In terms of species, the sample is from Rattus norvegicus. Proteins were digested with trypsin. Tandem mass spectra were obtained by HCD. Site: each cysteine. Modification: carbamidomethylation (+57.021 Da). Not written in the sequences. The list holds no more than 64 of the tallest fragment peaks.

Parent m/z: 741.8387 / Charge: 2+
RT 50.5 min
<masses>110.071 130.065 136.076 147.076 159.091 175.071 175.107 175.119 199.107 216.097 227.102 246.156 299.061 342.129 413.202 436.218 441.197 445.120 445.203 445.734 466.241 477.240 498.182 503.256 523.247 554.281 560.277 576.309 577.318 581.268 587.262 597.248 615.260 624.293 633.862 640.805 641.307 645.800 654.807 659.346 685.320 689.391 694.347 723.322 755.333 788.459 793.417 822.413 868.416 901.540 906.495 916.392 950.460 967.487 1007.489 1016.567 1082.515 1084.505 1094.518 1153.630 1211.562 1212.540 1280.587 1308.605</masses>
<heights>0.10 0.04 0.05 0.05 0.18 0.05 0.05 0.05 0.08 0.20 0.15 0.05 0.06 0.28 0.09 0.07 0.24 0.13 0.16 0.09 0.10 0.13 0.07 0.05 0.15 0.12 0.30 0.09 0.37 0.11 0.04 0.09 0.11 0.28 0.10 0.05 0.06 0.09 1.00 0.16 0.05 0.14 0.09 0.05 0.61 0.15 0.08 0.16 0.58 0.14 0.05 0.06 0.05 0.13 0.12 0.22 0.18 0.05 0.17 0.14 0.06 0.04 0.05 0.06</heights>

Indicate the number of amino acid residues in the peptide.
Peptide length = 14 residues.

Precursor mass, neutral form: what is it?
1481.663 Da; that is (m/z − 1.00728) times 2.

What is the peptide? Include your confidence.
SSPEDVIMTSSSSR
Certainty: 0.99

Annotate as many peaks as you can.
- 147.076: a2
- 175.071: b2
- 175.119: y1
- 199.107: int. PE-CO
- 227.102: int. PE
- 342.129: int. PED
- 436.218: y4
- 441.197: int. PEDV
- 498.182: b5-H2O
- 523.247: y5
- 554.281: int. PEDVI
- 587.262: a6
- 597.248: b6-H2O
- 615.260: b6
- 624.293: y6
- 645.800: y12-H2O^2
- 654.807: y12^2
- 685.320: int. PEDVIM
- 755.333: y7
- 868.416: y8
- 950.460: y9-NH3
- 967.487: y9
- 1082.515: y10
- 1211.562: y11
- 1308.605: y12

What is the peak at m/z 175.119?
Ion: y1. m/z: 175.119. Corresponds to the last residue (R), charge 1+.

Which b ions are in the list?
b2 and b6.

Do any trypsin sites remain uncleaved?
None were missed.

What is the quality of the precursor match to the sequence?
The deviation from the calculated m/z of 741.8407 is -2.7 ppm.